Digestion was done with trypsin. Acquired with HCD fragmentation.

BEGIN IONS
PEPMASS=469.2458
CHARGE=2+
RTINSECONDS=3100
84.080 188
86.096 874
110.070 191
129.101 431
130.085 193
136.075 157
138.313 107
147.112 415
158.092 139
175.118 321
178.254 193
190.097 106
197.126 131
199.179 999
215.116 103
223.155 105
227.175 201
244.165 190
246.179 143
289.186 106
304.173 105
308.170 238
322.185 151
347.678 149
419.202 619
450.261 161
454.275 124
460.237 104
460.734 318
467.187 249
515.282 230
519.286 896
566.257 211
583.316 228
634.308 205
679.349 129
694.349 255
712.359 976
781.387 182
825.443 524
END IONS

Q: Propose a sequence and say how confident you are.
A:
#1 RFDSGLSR - 0.95

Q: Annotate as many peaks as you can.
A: y1 = 175.118, y5 = 519.286, y6 = 634.308, y7 = 781.387, b2 = 304.173, b3 = 419.202, y1-NH3 = 158.092, precursor-H2O++ = 460.237, precursor-NH3++ = 460.734, L/I immonium = 86.096

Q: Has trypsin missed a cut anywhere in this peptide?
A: Total missed: 1 (after R1).

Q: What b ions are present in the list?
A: b2 and b3.

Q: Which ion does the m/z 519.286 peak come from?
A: That's y5 at m/z 519.286, in other words the last 5 residues (SGLSR), charge 1+.